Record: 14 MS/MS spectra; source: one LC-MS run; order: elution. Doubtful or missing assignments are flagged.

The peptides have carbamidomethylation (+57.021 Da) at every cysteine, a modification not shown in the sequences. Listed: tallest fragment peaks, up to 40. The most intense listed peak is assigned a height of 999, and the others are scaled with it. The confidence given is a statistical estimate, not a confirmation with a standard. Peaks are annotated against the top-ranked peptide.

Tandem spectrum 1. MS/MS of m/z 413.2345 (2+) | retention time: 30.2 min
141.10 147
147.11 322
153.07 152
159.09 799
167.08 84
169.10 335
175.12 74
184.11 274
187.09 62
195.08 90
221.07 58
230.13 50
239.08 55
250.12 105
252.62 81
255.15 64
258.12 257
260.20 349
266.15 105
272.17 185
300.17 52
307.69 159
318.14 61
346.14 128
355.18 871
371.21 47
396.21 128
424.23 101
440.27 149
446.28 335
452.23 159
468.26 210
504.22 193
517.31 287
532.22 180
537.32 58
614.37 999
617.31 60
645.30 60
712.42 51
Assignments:
y5: 614.37
int(PAW): 355.18
imm(W): 159.09
y2: 260.20
y3: 446.28
int(PA): 169.10
y1: 147.11
y4: 517.31
a2: 184.11
int(AW): 258.12
int(PAWL): 468.26
int(WL-CO): 272.17
int(PPAW): 452.23
y5^2: 307.69
int(PA-CO): 141.10
int(PPA): 266.15
b2-NH3: 195.08
int(WL): 300.17
int(AW-CO): 230.13
int(AWL): 371.21
Suggested sequence: NPPAWLK [high]
Mods: none
Calculated mass: 824.4545 Da
Protein's organism: Madurella mycetomatis

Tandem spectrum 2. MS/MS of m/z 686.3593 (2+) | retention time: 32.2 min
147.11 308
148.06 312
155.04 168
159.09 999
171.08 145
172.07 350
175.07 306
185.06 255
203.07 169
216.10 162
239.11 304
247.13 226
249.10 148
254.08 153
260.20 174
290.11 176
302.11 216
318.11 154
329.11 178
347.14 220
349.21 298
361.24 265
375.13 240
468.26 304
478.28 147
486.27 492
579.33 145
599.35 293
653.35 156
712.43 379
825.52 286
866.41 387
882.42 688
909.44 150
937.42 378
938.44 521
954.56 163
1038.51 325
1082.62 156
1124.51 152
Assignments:
y4: 486.27
y6: 712.43
y1: 147.11
a2: 175.07
y4-H2O: 468.26
y3: 349.21
y5: 599.35
y7: 825.52
b2-H2O: 185.06
b4-H2O: 329.11
b2: 203.07
y8: 954.56
int(SGA): 216.10
y10: 1082.62
Suggested sequence: DSSGAEILLHTTK [high]
Mods: none
Calculated mass: 1370.7042 Da
Protein's organism: Madurella mycetomatis

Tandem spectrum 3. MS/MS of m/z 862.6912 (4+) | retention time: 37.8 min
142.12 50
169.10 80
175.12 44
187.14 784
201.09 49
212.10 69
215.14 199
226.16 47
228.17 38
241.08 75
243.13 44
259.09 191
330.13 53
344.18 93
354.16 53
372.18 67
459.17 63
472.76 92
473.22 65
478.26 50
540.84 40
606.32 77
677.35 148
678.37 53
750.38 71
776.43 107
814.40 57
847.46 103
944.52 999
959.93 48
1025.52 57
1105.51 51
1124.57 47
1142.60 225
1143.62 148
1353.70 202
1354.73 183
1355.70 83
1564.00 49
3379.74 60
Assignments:
y9: 944.52
a2: 187.14
y11: 1142.60
y13: 1353.70
b2: 215.14
int(EE): 259.09
y6: 677.35
y7: 776.43
y8: 847.46
b3: 344.18
y9^2: 472.76
int(PA): 169.10
y5: 606.32
int(EE-H2O): 241.08
int(PN): 212.10
int(IEE): 372.18
b4: 473.22
int(AEEE): 459.17
int(AEE): 330.13
int(IEE-H2O): 354.16
y4: 478.26
int(AE): 201.09
int(KP): 226.16
int(IE): 243.13
y1: 175.12
int(VK): 228.17
Suggested sequence: TIEEIAEEEVKKPEEPKDPNPTPAVAQTTTR [fairly high]
Mods: none
Calculated mass: 3446.7417 Da
Protein's organism: Madurella mycetomatis

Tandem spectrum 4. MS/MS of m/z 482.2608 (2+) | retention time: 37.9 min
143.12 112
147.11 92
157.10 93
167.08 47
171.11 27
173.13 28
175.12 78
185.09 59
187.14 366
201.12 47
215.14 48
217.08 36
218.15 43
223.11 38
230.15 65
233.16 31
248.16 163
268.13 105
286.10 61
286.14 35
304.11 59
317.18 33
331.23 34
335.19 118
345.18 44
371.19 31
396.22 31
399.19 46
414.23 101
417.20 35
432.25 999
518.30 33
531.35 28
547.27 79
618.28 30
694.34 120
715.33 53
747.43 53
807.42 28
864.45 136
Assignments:
y4: 432.25
y2: 248.16
y8: 864.45
y6: 694.34
y3: 335.19
int(GL-CO): 143.12
int(PST-H2O): 268.13
y4-H2O: 414.23
b2: 157.10
y1: 147.11
y5: 547.27
y2-H2O: 230.15
int(PS): 185.09
int(PS-H2O): 167.08
int(PST): 286.14
y3-H2O: 317.18
y7: 807.42
int(GL): 171.11
Suggested sequence: VGLFDPSTK [high]
Mods: none
Calculated mass: 962.5073 Da
Protein's organism: Madurella mycetomatis

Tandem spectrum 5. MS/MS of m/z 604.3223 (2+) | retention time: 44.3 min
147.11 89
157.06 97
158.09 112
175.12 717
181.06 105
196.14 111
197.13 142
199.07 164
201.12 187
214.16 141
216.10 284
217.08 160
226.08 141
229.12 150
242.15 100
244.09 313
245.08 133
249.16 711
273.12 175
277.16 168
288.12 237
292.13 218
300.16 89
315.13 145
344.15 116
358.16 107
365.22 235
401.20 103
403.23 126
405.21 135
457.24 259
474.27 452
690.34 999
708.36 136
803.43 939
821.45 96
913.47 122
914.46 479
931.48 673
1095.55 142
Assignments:
y6: 690.34
y7: 803.43
y1: 175.12
a2: 249.16
y8: 931.48
y8-NH3: 914.46
y4: 474.27
y4-NH3: 457.24
int(SEA): 288.12
int(YQ): 292.13
int(LS): 201.12
y2-NH3: 273.12
b2: 277.16
int(SE-H2O): 199.07
int(SE): 217.08
int(LD): 229.12
int(QL-CO): 214.16
b3: 405.21
y3: 403.23
y8-H2O: 913.47
y1-NH3: 158.09
int(LSEA): 401.20
int(QL): 242.15
int(ALD): 300.16
Suggested sequence: LYQLSEALDR [high]
Mods: none
Calculated mass: 1206.6245 Da
Protein's organism: Madurella mycetomatis

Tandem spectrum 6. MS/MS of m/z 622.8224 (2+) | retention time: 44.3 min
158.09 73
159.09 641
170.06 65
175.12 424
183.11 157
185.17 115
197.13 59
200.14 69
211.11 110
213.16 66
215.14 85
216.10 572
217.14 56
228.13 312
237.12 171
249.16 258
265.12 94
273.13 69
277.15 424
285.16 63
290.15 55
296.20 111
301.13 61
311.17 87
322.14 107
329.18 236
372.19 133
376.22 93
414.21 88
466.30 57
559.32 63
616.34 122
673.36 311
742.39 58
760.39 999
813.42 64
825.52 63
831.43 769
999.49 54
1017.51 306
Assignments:
y8: 760.39
y9: 831.43
imm(W): 159.09
int(ASG): 216.10
y1: 175.12
b2: 228.13
y7: 673.36
y10: 1017.51
y3-NH3: 372.19
y6: 616.34
int(LV-CO): 185.17
b2-NH3: 211.11
b3: 414.21
y1-NH3: 158.09
a2: 200.14
int(NW-CO): 273.13
int(LV): 213.16
y9-H2O: 813.42
int(GGGL): 285.16
y5: 559.32
int(NW): 301.13
y8-H2O: 742.39
y2: 290.15
Suggested sequence: LNWASGGGLVDR [high]
Mods: none
Calculated mass: 1243.6309 Da
Protein's organism: Madurella mycetomatis

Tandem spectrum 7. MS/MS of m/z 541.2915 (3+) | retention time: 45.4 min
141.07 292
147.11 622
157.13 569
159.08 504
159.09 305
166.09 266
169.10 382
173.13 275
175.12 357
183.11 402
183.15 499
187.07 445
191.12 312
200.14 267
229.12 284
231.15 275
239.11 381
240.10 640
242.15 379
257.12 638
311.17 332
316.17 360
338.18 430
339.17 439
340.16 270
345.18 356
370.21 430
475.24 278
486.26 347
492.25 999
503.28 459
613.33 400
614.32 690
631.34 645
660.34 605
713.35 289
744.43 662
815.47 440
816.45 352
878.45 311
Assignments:
b4: 492.25
y5-NH3: 614.32
y6: 744.43
y5: 631.34
y1: 147.11
b6: 660.34
y4: 503.28
y7: 815.47
int(IQQ): 370.21
y5-H2O: 613.33
int(FPA): 316.17
b3: 345.18
y4-NH3: 486.26
b8: 878.45
Suggested sequence: TDKFPAFAIQQVEK [high]
Mods: none
Calculated mass: 1620.8512 Da
Protein's organism: Madurella mycetomatis

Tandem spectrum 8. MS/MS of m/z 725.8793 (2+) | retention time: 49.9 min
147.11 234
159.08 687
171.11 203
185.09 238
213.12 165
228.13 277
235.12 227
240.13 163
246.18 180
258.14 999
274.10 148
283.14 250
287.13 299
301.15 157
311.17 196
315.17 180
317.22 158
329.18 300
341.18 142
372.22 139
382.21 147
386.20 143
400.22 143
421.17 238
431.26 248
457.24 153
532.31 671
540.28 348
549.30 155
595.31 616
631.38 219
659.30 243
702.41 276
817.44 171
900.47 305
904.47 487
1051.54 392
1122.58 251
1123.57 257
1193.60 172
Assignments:
b3: 258.14
b2: 159.08
y5: 532.31
y9: 904.47
y10: 1051.54
b4: 329.18
int(TNA): 287.13
int(GVA): 228.13
y7: 702.41
y11: 1122.58
y4: 431.26
int(AFSD): 421.17
y1: 147.11
y6: 631.38
int(VA): 171.11
b4-H2O: 311.17
y2: 246.18
int(VTN): 315.17
y12: 1193.60
y8: 817.44
b3-H2O: 240.13
y3: 317.22
int(SDA): 274.10
b5-H2O: 382.21
b5: 400.22
int(AVTN): 386.20
a5: 372.22
Suggested sequence: TGVAAFSDAVTNAVK [high]
Mods: none
Calculated mass: 1449.7464 Da
Protein's organism: Madurella mycetomatis

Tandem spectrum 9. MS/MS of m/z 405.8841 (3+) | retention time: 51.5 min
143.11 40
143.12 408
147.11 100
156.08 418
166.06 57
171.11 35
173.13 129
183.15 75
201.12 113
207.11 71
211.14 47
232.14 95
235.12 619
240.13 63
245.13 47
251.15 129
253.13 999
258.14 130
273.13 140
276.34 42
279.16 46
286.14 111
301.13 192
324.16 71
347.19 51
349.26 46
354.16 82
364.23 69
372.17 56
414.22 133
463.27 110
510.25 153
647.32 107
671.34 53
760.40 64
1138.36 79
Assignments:
a2: 143.12
y4: 510.25
int(LHY): 414.22
y2-H2O: 258.14
int(LGD): 286.14
y5: 647.32
y1: 147.11
y5^2: 324.16
int(LLH): 364.23
y6: 760.40
int(HYA): 372.17
y3: 347.19
b2: 171.11
Suggested sequence: GLGDLLHYAEK [high]
Mods: none
Calculated mass: 1214.6295 Da
Protein's organism: Madurella mycetomatis

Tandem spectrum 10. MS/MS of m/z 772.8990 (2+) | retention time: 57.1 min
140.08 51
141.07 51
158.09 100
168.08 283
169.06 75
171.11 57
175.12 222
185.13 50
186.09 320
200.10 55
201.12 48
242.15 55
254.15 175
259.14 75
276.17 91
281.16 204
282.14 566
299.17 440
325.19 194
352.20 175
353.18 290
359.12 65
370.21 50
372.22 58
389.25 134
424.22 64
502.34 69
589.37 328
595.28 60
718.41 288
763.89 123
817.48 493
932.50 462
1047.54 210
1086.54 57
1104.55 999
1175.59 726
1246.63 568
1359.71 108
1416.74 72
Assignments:
y10: 1104.55
y11: 1175.59
y12: 1246.63
b3-NH3: 282.14
y7: 817.48
y8: 932.50
b3: 299.17
y5: 589.37
b2: 186.09
b4-NH3: 353.18
y6: 718.41
b2-H2O: 168.08
y1: 175.12
y9: 1047.54
b3-H2O: 281.16
b4-H2O: 352.20
y3: 389.25
prec-H2O^2: 763.89
y13: 1359.71
a2: 158.09
y2: 276.17
b2-NH3: 169.06
y2-NH3: 259.14
y14: 1416.74
y4: 502.34
int(AGDD): 359.12
b5-NH3: 424.22
b7-H2O: 595.28
y3-NH3: 372.22
y10-H2O: 1086.54
int(GL): 171.11
int(GLA): 242.15
int(AAG): 200.10
int(LA): 185.13
b4: 370.21
int(SI): 201.12
Suggested sequence: QGLAAGDDVESILTR [high]
Mods: none
Calculated mass: 1543.7842 Da
Protein's organism: Madurella mycetomatis

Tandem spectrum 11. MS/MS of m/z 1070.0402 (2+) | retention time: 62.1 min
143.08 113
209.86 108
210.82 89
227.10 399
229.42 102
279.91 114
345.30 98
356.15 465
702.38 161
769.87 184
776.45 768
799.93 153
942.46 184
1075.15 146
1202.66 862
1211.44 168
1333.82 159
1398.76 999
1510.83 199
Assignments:
y13: 1398.76
y11: 1202.66
y7: 776.45
int(PEE): 356.15
int(PE): 227.10
y6-NH3: 702.38
b2: 143.08
Suggested sequence: AAENPEEPVPLTDGNAVIFR [low]

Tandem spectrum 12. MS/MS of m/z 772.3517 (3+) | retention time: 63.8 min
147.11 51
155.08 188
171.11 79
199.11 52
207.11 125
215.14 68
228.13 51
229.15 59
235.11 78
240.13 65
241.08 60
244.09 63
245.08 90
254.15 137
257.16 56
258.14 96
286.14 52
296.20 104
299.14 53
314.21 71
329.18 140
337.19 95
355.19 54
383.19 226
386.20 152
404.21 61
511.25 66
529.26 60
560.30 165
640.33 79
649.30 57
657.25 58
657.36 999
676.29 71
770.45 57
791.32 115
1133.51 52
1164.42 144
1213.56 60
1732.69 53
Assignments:
y6: 657.36
int(PGVE): 383.19
int(PG): 155.08
y5: 560.30
y3-H2O: 386.20
y6^2: 329.18
int(PGV): 254.15
a2: 207.11
y2-NH3: 258.14
int(ED): 245.08
int(PT-CO): 171.11
y6-NH3: 640.33
b2: 235.11
int(PGVEQ): 511.25
int(GGE): 244.09
y3: 404.21
y7: 770.45
b6-H2O: 649.30
y2-H2O: 257.16
int(PTS): 286.14
int(PT): 199.11
y1: 147.11
Suggested sequence: AYPTSFGGEDEEDFIPGVEQK [fairly high]
Mods: none
Calculated mass: 2314.0277 Da
Protein's organism: Madurella mycetomatis

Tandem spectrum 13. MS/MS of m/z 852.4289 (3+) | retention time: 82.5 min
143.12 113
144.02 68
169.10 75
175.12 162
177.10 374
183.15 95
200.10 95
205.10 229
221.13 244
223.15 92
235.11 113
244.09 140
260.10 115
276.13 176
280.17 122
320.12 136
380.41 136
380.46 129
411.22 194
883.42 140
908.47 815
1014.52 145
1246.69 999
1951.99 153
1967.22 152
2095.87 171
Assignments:
y11: 1246.69
y8: 908.47
a2: 177.10
b2: 205.10
b3: 276.13
y1: 175.12
int(NE): 244.09
int(DFG): 320.12
int(CV): 260.10
int(PA): 169.10
Suggested sequence: GFACVNELDFGVPLKPAMSSIFR [low]

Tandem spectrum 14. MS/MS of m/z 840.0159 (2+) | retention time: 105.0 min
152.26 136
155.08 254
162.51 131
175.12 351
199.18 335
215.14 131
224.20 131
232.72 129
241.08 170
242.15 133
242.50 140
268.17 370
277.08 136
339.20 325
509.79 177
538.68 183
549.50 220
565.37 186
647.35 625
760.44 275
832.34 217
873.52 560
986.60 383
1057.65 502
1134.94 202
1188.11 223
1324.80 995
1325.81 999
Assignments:
y12 13C: 1325.81
y12: 1324.80
y5: 647.35
y7: 873.52
y9: 1057.65
y8: 986.60
int(PGL): 268.17
y1: 175.12
a2: 199.18
int(LQP): 339.20
y6: 760.44
int(PG): 155.08
int(PGLAIL): 565.37
int(LQ): 242.15
Suggested sequence: ILQPGLAILIPFLDR [high]
Mods: none
Calculated mass: 1678.0182 Da
Protein's organism: Madurella mycetomatis

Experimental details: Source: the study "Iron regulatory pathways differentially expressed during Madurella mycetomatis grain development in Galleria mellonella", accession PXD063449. Biological source: Madurella mycetomatis. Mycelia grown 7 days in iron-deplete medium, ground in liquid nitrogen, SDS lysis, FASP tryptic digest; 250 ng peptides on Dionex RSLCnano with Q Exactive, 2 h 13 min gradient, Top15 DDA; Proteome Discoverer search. Conditions of this sample: strain: MM55; material: mycelia; treatment: iron limitation; time: 7 days; medium: iron-deplete yeast nitrogen base with glucose and glutamine, pH 6.5; extract: SDS lysate, FASP tryptic digest. The sample was digested using trypsin. The peptide ions were fragmented by HCD; the mass spectrometer was Q Exactive.